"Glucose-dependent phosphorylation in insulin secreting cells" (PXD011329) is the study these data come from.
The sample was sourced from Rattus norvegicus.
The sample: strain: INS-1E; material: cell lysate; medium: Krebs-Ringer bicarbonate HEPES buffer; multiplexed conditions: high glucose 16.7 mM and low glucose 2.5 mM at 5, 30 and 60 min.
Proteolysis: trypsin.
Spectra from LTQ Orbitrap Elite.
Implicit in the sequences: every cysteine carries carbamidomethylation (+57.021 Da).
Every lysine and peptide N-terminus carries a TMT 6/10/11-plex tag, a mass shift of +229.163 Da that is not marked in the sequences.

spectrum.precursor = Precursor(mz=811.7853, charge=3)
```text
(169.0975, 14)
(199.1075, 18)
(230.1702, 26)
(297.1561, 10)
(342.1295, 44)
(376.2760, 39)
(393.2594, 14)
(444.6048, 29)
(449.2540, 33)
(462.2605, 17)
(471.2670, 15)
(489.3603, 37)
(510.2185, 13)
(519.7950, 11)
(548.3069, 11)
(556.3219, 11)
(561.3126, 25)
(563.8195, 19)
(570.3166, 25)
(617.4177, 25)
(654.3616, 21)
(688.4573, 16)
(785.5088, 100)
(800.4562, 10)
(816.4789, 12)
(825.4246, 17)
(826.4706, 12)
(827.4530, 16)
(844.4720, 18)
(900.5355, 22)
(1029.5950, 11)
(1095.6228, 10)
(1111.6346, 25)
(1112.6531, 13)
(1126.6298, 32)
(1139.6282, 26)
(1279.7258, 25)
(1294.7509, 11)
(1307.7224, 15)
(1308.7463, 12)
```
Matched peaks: int. PA at 169.0975, int. TP at 199.1075, tag ion at 230.1702, int. PAQ at 297.1561, int. PED at 342.1295, y1 at 376.2760, y5 2+ at 393.2594, b6-H2O 2+ at 462.2605, b6 2+ at 471.2670, y2 at 489.3603, int. PAPED at 510.2185, b7 2+ at 519.7950, b8-H2O 2+ at 561.3126, y8 2+ at 563.8195, b8 2+ at 570.3166, y3 at 617.4177, b10 2+ at 654.3616, y4 at 688.4573, y5 at 785.5088, a5 at 816.4789, b5-H2O at 826.4706, b5-NH3 at 827.4530, b5 at 844.4720, y6 at 900.5355, a8 at 1111.6346, y8 at 1126.6298, b8 at 1139.6282, a10 at 1279.7258, b10 at 1307.7224
Assignment: REEVTPPTPAPEDPAQLK
Probability correct: 99%
Modifications: only the fixed ones; Formula: C102[13C]8H179N25[15N]2O34; Mass error: +1.0 ppm; Bond coverage: 11 of 17; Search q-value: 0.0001; Protein's organism: Rattus norvegicus; Precursor neutral mass: 2432.334 Da; Order not fixed by the main ion series: R1-T5, P9-A10, P11-E12